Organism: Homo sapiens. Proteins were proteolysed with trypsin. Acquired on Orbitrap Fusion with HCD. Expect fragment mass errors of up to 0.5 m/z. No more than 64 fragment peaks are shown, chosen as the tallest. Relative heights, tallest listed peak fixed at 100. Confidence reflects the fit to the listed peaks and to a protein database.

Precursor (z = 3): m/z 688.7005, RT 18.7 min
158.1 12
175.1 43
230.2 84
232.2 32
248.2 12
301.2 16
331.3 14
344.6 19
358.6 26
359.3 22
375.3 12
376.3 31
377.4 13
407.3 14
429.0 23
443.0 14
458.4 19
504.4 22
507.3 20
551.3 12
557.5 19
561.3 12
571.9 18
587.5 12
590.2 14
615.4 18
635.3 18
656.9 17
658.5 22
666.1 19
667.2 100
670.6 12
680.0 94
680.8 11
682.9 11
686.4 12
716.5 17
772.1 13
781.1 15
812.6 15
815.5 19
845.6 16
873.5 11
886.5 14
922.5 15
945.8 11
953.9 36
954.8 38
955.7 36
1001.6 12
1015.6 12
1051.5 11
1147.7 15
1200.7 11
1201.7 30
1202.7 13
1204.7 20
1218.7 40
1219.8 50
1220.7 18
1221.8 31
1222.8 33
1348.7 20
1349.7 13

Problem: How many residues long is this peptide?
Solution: Residues: 14.

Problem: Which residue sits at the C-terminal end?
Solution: R, arginine.

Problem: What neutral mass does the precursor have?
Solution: Taking the proton mass 1.00728 off the m/z and then multiplying by 3 gives 2063.080 Da.

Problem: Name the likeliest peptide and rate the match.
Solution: {"(tmt)-K(tmt)EPAEESTTEESLR": 0.99}

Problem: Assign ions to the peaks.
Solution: y1-NH3+ (158.1), y1+ (175.1), y3+ (375.3), b3++ (407.3), b4++ (443.0), y4+ (504.4), b5++ (507.3), b6++ (571.9), b1+ (587.5), b7++ or y5-H2O+ (615.4), b8-H2O++ (656.9), b8++ or y12-H2O++ (666.1), prec-H2O+++ (682.9), b2+ or b9++ (716.5), b10-H2O++ (772.1), b10++ (781.1), b11++ (845.6), y8+ (922.5), b13++ (945.8), y9+ (1051.5), y12+ (1348.7), y12+ iso1 (1349.7)